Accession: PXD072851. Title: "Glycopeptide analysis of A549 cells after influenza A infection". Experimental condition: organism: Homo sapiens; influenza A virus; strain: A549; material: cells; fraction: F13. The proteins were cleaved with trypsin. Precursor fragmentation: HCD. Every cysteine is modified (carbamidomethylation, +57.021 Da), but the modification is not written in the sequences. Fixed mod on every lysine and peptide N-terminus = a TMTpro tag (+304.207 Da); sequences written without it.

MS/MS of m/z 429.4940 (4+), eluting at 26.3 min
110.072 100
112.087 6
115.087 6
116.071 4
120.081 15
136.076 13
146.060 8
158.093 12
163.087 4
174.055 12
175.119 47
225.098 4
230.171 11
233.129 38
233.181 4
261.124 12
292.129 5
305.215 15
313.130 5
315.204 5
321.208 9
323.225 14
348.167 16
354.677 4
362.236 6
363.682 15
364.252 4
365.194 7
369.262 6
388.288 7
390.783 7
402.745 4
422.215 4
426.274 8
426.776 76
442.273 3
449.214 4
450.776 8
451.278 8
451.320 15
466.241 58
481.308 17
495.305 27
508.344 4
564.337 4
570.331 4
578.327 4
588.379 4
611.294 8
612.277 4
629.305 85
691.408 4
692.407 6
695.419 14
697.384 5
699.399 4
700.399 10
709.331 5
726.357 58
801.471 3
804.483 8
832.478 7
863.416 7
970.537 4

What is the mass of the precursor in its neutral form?
Multiplying (m/z − 1.00728) by 4 gives a neutral mass of 1713.947 Da.

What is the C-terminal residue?
Residue: arginine (R).

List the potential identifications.
KDHPYTW[+3.9949]R
Confidence in the match: high
Other possibilities: -

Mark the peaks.
110.07 imm(H)
112.09 imm(R-NH3)
136.08 imm(Y)
158.09 y1-NH3
175.12 y1
233.13 internal PY-CO
261.12 internal PY
292.13 internal TW[+3.9949]
305.22 intact tag
348.17 y2-NH3
354.68 y5-H2O²⁺
363.68 y5²⁺
365.19 y2
369.26 b1²⁺
426.78 b2²⁺
449.21 y3-NH3
466.24 y3
495.31 b3²⁺
611.29 y4-H2O
612.28 y4-NH3
629.31 y4
709.33 y5-NH3
726.36 y5
863.42 y6

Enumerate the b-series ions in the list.
b1, b2 and b3.

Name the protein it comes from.
Protein phosphatase methylesterase 1 (PPME1, Q9Y570, Homo sapiens), residues 281 to 288.

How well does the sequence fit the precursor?
Theoretical m/z 429.4935; mass error +1.2 ppm.